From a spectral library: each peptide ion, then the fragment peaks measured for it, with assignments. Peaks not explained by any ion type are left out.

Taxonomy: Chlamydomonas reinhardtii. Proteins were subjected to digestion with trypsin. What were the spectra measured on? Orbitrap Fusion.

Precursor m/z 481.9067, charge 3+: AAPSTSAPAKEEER
115.086 20 a2+
175.119 10 y1+
304.161 21 y2+
345.674 11 y5++
429.719 19 y7++
434.549 100 y12+++
465.237 21 y8++
508.753 13 y9++
550.273 10 y10-H2O++
559.277 21 y10++
562.246 19 y4+
593.785 12 y11-H2O++
602.794 49 y11++
651.320 58 y12++
690.344 12 y5+
761.379 9 y6+
858.433 64 y7+
ID confidence: 99%

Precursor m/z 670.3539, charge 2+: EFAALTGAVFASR
120.080 12 imm F
175.118 13 y1+
249.123 30 a2+
277.116 19 b2+
330.144 37 b3-H2O+
348.154 30 b3+
401.180 12 b4-H2O+
480.255 9 y4+
579.326 11 y5+
707.375 57 y7+
808.430 100 y8+
921.506 31 y9+
992.544 37 y10+
ID confidence: 99%